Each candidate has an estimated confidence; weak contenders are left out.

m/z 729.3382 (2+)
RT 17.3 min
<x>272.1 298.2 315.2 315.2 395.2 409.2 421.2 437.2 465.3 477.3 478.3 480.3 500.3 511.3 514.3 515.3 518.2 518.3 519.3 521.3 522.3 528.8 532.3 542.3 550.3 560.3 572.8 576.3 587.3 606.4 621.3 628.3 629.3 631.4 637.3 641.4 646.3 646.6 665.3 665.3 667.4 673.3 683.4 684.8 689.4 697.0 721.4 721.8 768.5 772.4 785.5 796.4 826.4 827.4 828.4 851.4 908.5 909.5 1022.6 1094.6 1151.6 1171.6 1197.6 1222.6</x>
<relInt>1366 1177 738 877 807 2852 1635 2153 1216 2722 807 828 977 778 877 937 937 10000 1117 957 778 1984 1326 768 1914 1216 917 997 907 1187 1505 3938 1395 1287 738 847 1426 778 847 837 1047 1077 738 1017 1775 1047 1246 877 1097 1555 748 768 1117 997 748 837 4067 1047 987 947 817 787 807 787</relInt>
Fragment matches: y3 +NC[+57.0215]K at 421.2 | y4 +P at 518.3 | y5 +L at 631.4 | y7 +NY at 908.5 | y8++ +I at 511.3 | b4 at 437.2 | b5 +I at 550.3 | b10 at 1151.6 | y4-H2O at 500.3 | b3-H2O at 272.1 | b5-H2O at 532.3 | b6-H2O at 646.3 | a4 at 409.2 | y4 13C at 519.3 | y7 13C at 909.5
Call: SSDFINYLPNC[+57.0215]K (secure)
Mods: carbamidomethylation on C11 | Theoretical neutral mass: 1456.6657 Da | Precursor error: -2.6 ppm | From protein: Topoisomerase 1-associated factor 2 (TOF2, Q02208) | Residues: 72-83 | Taxon: Saccharomyces cerevisiae | Observed mass: 1456.662 Da | Residues whose order the peaks leave open: S1-F4, N6-Y7, C11-K12

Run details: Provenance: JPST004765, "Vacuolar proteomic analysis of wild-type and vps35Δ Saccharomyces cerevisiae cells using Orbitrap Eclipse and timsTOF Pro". organism=Saccharomyces cerevisiae. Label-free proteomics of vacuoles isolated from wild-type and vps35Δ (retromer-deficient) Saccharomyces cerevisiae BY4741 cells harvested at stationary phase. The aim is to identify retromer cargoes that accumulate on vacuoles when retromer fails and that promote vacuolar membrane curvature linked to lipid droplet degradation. Sample conditions: strain: BY4741; material: isolated vacuoles; genotype: vps35 deletion; time: stationary phase. Digestion: trypsin. Fragments were measured at unit resolution, so match them within 0.5 m/z.